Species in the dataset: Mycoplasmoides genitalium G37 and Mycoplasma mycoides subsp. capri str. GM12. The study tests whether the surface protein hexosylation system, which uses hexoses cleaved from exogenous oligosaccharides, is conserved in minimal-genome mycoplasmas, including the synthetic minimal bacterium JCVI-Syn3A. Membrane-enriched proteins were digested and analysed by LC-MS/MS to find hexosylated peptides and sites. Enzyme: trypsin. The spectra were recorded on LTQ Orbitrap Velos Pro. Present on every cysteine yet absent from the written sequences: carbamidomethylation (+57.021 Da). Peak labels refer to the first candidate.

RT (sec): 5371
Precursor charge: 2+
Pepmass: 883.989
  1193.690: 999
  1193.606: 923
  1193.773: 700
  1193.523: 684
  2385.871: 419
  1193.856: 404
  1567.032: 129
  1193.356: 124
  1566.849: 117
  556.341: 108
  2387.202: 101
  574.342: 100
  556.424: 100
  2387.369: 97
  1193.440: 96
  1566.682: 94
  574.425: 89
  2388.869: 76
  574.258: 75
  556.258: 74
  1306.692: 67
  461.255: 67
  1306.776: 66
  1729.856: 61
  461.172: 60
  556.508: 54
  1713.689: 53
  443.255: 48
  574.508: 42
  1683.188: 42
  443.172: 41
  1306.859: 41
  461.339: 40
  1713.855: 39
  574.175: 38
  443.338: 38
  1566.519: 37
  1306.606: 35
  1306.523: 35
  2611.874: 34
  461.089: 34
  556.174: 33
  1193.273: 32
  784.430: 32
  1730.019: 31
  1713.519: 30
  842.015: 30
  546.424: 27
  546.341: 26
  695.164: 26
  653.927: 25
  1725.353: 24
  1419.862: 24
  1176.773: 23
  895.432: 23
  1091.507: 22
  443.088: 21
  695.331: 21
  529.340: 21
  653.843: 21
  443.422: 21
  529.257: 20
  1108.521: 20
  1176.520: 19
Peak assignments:
y11: 1193.61
y12: 1306.69
y12^2+: 653.84
y14: 1566.85
b4: 461.26
b5: 574.34
b4-H2O: 443.26
b5-H2O: 556.34
Ranked matches:
- TVFLLPNSSNVYLTAK, toss-up
Precursor neutral mass: 1765.963 Da